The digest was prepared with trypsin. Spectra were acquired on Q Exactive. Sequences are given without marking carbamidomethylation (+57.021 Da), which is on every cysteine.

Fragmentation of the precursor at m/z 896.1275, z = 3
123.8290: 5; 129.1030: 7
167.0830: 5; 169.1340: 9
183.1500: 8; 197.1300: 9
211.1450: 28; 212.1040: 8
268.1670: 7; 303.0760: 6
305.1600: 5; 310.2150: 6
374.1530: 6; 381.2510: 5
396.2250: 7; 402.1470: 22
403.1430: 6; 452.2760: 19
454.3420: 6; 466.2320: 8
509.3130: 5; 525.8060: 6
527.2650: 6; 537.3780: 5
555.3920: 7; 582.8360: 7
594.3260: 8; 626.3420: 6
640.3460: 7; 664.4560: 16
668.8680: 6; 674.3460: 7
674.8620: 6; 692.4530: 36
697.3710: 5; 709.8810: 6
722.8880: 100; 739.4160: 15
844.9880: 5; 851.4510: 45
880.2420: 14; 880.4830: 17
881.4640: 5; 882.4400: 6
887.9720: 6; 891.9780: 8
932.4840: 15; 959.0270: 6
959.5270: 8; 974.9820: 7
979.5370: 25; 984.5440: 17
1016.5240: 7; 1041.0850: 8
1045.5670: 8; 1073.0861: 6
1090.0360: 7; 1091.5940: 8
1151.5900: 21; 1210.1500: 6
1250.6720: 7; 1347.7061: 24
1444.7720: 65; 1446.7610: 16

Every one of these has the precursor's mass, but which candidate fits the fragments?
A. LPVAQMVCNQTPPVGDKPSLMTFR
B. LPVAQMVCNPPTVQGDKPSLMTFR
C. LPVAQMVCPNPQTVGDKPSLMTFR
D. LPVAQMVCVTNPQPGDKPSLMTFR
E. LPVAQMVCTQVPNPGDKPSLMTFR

Choice A, LPVAQMVCNQTPPVGDKPSLMTFR. Matched b and y ions per candidate: 14 for A, 9 for B, 10 for C, 9 for D and 9 for E.

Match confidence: 99%
Interpreted peaks: y13++ (722.8880), y13+ (1444.7720), y7+ (851.4510), b2+ (211.1450), y8+ (979.5370), y12+ (1347.7061), y10+ (1151.5900), b7+ (739.4160), internal PV-CO (169.1340), internal PV (197.1300), internal PPVGDK (594.3260), internal PPVGD (466.2320), a2+ (183.1500), y11+ (1250.6720), internal PVA (268.1670), y12++ (674.3460), b6+ (640.3460), internal PVAQ (396.2250), internal VCN (374.1530), b3+ (310.2150), internal CNQ (403.1430), internal PVAQM (527.2650), y2-NH3+ (305.1600), b5+ (509.3130), b4+ (381.2510)